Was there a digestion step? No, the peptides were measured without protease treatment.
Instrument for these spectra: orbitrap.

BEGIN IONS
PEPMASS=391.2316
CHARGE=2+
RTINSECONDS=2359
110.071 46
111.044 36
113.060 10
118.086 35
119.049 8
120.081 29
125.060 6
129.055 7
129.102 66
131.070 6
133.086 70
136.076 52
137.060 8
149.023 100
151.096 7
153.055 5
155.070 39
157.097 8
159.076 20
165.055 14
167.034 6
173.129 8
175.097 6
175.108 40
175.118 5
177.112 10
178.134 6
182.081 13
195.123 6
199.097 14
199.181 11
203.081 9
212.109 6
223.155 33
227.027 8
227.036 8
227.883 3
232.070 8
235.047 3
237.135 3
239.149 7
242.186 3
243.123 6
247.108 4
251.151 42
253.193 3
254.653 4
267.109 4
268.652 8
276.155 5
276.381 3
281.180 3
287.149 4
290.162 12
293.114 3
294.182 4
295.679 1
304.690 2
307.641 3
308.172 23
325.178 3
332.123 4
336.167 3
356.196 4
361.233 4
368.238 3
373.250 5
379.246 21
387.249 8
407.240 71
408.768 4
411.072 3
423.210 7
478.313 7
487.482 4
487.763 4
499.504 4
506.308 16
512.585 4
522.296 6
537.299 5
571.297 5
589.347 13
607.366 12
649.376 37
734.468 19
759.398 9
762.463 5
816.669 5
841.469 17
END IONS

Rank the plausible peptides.
HLGVVTGV
Confidence: secure
Alternatives: none

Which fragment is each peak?
110.071 immonium H
118.086 y1
157.097 y2-H2O
175.108 y2
223.155 a2
251.151 b2
276.155 y3
290.162 b3-H2O
308.172 b3
379.246 a4
407.240 b4
478.313 a5
506.308 b5
589.347 b6-H2O

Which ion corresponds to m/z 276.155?
At m/z 276.155: y3, corresponding to the last 3 residues (TGV), charge 1+.

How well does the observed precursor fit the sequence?
Calculation gives m/z 391.2320, hence an error of -0.9 ppm.